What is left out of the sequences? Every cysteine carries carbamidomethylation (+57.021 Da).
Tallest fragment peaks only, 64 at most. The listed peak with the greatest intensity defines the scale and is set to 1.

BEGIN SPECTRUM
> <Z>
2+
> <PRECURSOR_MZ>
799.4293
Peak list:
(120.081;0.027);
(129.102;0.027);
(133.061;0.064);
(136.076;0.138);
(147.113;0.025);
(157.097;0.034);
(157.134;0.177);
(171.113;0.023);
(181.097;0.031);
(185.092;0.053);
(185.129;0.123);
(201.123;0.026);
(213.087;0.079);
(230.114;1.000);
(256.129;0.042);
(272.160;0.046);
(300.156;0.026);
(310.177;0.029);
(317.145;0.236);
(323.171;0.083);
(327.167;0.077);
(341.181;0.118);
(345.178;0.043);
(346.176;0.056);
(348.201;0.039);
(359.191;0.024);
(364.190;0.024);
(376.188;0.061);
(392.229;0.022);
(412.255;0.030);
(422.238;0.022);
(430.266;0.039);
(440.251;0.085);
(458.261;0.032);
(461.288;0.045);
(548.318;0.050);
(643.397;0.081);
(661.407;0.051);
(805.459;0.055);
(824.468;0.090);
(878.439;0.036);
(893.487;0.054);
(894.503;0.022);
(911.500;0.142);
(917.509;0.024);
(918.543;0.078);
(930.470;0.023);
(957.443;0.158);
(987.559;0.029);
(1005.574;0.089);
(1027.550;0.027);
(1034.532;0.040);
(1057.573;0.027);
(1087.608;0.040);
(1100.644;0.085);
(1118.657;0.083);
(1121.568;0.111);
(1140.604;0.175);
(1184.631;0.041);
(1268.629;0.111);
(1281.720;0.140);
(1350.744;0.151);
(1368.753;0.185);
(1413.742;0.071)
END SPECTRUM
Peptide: AISSVPIHLSIYSPN
ID confidence: confident, 99%
Alternative assignments: nothing close
Molecular formula: C73H116N18O22
Theoretical neutral mass: 1596.8512 Da
Matched intensity: 70%
Bond coverage: 12 of 14
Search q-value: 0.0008
Neutral mass: 1596.844 Da
Specificity: one end was not made by the enzyme
Fragment ions: 230.114: y2; 317.145: y3; 1368.753: b13; 157.134: a2; 1140.604: y10; 1350.744: b13-H2O; 1281.720: b12; 136.076: imm(Y); 185.129: b2; 341.181: b4-H2O; 1005.574: b10; 440.251: b5-H2O; 1100.644: b11-H2O; 1118.657: b11; 213.087: y2-NH3; 918.543: b9; 1413.742: y13; 133.061: y1; 346.176: internal-SIY-H2O; 805.459: b8; 185.092: internal-SP; 661.407: internal-PIHLSI; 548.318: internal-PIHLS; 272.160: b3; 461.288: internal-PIHL; 430.266: a5; 348.201: internal-PIH; 157.097: internal-SP-CO; 458.261: b5; 987.559: b10-H2O; 201.123: internal-IS; 364.190: internal-SIY; 359.191: b4; 930.470: y8

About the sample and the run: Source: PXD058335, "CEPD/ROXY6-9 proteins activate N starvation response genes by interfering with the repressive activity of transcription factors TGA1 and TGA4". organism=Arabidopsis thaliana. Sample conditions: strain: Col-0; material: root; treatment: biotin 150 µM, 1 h; extract: streptavidin pull-down of biotinylated proteins. Protein digestion was performed with trypsin. Mass spectrometer: Q Exactive HF. Fragment m/z values are singly charged equivalents where a charge could be assigned, and as recorded otherwise.